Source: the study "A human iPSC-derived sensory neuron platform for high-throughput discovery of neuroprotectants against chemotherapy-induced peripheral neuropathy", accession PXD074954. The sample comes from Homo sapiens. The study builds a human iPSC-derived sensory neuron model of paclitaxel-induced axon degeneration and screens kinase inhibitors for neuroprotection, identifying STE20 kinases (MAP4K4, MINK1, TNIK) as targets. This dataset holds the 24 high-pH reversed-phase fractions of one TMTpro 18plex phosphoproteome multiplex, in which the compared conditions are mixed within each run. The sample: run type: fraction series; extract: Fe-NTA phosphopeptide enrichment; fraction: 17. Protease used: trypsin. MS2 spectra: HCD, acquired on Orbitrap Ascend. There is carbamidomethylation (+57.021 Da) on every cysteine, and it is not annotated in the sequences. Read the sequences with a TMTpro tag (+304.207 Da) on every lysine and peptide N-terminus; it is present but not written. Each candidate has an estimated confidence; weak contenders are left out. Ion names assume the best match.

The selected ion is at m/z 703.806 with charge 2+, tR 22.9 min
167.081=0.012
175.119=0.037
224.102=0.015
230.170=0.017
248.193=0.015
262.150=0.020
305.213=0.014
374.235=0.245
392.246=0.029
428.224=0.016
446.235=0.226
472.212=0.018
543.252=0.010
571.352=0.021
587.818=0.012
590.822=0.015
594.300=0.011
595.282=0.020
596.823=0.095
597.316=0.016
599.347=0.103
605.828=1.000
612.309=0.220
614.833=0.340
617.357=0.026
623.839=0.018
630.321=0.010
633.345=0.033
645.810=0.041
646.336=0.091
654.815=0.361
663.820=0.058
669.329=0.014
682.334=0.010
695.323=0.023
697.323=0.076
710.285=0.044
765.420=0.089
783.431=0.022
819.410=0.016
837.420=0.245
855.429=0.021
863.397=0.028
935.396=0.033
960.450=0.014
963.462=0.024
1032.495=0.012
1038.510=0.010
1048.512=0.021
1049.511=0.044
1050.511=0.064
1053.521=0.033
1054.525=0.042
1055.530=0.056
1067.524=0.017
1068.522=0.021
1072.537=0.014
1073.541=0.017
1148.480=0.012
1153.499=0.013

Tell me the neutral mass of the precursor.
1405.597 Da, from (m/z − 1.00728) × 2.

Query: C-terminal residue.
Arginine, i.e. R.

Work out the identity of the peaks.
175.119 -> y1 +R, 262.150 -> y2 +S, 446.235 -> y4 +PS, 710.285 -> y6 +PS(ph), 935.396 -> y8 +PQ, 472.212 -> b1 +S(ph), 697.323 -> b3 +PQ, 428.224 -> y4-18, 612.309 -> y6-98, 837.420 -> y8-98, 599.347 -> b3-98, 863.397 -> b5-98, 960.450 -> b6-98, 669.329 -> a3, 654.815 -> precursor-98(2+), 305.213 -> tag ion

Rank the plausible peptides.
S(ph)PQPS(ph)PSSR, 0.98